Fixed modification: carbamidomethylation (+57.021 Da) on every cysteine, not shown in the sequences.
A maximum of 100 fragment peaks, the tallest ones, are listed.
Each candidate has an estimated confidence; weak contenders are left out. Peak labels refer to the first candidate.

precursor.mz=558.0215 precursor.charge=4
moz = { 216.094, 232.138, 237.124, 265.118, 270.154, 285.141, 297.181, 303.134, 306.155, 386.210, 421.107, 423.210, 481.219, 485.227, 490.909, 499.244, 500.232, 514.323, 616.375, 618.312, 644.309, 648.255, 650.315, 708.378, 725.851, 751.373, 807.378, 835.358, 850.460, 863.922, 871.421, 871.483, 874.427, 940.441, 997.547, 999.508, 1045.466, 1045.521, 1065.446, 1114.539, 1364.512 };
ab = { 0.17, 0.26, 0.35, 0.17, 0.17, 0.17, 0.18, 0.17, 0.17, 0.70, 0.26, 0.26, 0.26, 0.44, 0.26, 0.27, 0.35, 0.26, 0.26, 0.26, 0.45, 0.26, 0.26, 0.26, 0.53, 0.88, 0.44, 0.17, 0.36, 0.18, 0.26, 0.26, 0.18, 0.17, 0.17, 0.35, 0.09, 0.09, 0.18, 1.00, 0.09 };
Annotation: {"y2": 232.138, "y4": 386.210, "b5-H2O": 485.227, "y12(2+)": 644.309, "y7": 708.378, "y13(2+)": 725.851, "y14(2+)": 807.378, "y15(2+)": 863.922, "y9": 999.508}
Proposed peptide: VTSNTIYYSSNQYGHKPGGR
P(correct): 90%
Matched intensity: 30% | Bonds covered: 8 of 19 | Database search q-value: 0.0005 | Observed mass: 2228.057 Da | Order not fixed by the main ion series: V1-T5, S9-N11, Q12-Y13, G14-K16, P17-G18, G19-R20

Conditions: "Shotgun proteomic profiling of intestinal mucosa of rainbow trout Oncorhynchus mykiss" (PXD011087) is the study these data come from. Derived from Oncorhynchus mykiss. Digest: trypsin. Data were collected on TripleTOF 5600.